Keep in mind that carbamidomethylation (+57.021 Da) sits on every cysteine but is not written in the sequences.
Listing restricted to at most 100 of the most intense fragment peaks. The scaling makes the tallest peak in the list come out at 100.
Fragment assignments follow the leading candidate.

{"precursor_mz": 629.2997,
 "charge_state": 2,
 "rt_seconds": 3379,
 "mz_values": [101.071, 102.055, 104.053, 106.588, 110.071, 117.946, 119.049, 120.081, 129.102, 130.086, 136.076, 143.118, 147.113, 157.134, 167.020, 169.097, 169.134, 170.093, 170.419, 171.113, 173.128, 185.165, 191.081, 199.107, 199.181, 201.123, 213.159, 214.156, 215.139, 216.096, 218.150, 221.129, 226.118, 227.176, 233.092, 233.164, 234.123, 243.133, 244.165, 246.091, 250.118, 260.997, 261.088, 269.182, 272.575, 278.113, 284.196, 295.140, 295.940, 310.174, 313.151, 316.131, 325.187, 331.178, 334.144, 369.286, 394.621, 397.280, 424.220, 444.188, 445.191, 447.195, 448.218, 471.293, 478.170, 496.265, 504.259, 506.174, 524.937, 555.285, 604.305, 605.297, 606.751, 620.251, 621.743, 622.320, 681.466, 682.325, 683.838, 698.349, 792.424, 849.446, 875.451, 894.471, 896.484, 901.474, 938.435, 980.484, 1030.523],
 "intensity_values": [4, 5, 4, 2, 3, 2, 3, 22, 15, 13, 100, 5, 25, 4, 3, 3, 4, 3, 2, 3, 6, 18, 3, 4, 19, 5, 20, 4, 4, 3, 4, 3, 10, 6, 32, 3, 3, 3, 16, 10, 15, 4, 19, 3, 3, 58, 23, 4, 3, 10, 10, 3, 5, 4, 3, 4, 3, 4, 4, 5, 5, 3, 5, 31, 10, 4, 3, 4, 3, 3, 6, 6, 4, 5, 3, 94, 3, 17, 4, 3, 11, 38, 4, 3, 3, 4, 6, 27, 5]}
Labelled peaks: 104.05: M immonium | 129.10: y1-H2O | 130.09: y1-NH3 | 136.08: Y immonium | 143.12: int. GI-CO | 147.11: y1 | 171.11: int. GI | 199.11: int. PT | 216.10: int. TN | 246.09: int. NM | 250.12: a2 | 261.09: b2-NH3 | 278.11: b2 | 295.14: int. PTN-H2O | 310.17: y2 | 313.15: int. PTN | 325.19: int. GGIP | 424.22: y3 | 506.17: b5-NH3 | 604.31: y5-H2O | 605.30: y5-NH3 | 622.32: y5 | 792.42: y7 | 849.45: y8 | 980.48: y9
Suggested sequence: YNMGGIPTNYK (prob. 99%)
Elemental formula: C56H84N14O17S; Calculated monoisotopic mass: 1256.5860 Da; Mass error: -0.9 ppm; Intensity explained: 54%; Bonds covered: 7 of 10; Protein match: Succinate dehydrogenase [ubiquinone] flavoprotein subunit, mitochondrial (SDHA, P31040); Species: Homo sapiens; Observed mass: 1256.585 Da; Residues the ladder does not order: Y1-N2, G5-I6, P7-T8

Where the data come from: The sample was obtained from Homo sapiens. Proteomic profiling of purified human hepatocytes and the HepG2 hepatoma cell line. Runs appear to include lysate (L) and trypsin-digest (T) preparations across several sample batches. Fragmentation technique: HCD.